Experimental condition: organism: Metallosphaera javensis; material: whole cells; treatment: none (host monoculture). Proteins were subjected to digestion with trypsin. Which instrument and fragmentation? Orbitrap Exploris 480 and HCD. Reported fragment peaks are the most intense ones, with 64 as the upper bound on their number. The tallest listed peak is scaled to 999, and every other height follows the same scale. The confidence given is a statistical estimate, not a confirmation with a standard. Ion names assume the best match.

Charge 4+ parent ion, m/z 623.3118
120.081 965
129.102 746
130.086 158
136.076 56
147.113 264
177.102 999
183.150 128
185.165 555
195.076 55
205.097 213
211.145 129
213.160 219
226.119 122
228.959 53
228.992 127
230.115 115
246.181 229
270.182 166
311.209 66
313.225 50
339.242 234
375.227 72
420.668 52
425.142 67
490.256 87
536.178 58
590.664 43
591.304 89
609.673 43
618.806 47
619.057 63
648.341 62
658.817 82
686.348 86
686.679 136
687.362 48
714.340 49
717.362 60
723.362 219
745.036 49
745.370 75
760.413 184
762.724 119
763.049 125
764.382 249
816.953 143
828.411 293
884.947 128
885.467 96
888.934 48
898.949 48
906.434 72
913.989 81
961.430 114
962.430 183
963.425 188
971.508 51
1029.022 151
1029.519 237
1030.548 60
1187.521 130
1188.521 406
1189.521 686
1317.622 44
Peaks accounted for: 120.08 = F immonium, 129.10 = y1-18, 130.09 = y1-17, 147.11 = y1, 177.10 = a2, 205.10 = b2, 246.18 = y2, 375.23 = y3, 420.67 = b8-18^2, 425.14 = int. DDGH, 490.26 = y4, 590.66 = y14^3, 609.67 = y15^3, 618.81 = parent-18^4, 619.06 = parent-17^4, 686.35 = y17^3, 686.68 = y17^3 iso1, 760.41 = y12^2, 762.72 = y19^3, 816.95 = y13^2, 885.47 = y14^2, 913.99 = y15^2, 971.51 = y16^2, 1029.02 = y17^2, 1029.52 = y17^2 iso1
Ranking:
1. GFTQDDGHIFLREDQLKDEVK | very high
Elemental formula: C109H168N30O37
Calculated mass: 2489.2187 Da
Error: -0.2 ppm
Backbone bonds with an ion: 11 of 20
Observed mass: 2489.218 Da
Order taken from the database: G1-F2, T3-Q4, F10-K17